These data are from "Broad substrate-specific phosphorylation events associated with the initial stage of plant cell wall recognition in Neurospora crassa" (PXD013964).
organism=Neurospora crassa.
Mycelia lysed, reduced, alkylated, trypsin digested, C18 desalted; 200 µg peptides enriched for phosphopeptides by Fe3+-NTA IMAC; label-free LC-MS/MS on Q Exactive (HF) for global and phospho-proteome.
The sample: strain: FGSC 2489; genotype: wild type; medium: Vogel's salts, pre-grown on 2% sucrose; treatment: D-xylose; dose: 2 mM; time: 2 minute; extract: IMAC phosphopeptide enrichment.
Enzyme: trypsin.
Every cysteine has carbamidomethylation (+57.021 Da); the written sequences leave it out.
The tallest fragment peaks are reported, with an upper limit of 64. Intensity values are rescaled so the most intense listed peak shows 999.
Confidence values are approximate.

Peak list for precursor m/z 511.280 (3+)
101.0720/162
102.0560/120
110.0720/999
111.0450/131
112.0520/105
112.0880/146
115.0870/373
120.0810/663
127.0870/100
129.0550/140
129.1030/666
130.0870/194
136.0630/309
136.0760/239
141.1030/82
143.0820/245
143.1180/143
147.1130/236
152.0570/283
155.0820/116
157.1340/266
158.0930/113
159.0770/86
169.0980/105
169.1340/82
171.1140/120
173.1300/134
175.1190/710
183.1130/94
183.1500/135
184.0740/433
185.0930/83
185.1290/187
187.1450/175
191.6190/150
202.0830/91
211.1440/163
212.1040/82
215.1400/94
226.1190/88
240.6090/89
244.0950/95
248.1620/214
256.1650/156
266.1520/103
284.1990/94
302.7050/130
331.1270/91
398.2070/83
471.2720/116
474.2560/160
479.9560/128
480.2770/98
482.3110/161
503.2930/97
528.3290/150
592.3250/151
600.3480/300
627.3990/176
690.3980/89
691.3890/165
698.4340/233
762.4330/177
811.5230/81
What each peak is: y1 (175.1190); y5 (592.3250); y6 (691.3890); y7 (762.4330); b2 (143.0820); b3 (256.1650); y1-NH3 (158.0930); y5-CH4SO (528.3290); y6-CH4SO (627.3990); y7-CH4SO (698.4340); a2 (115.0870); immonium E (102.0560); immonium R-NH3 (112.0880)
Top candidate: AALASGGELAVAKM[+15.9949]AR
Posterior probability: 90%
Lower-ranked matches: -
Modifications: oxidation on M14
Cleavages seen: 6 of 15
Source protein: Probable pyridoxal 5'-phosphate synthase subunit pdx-1 (pdx-1, Q9C1K6)
Position in protein: 182-197
Taxon: Neurospora crassa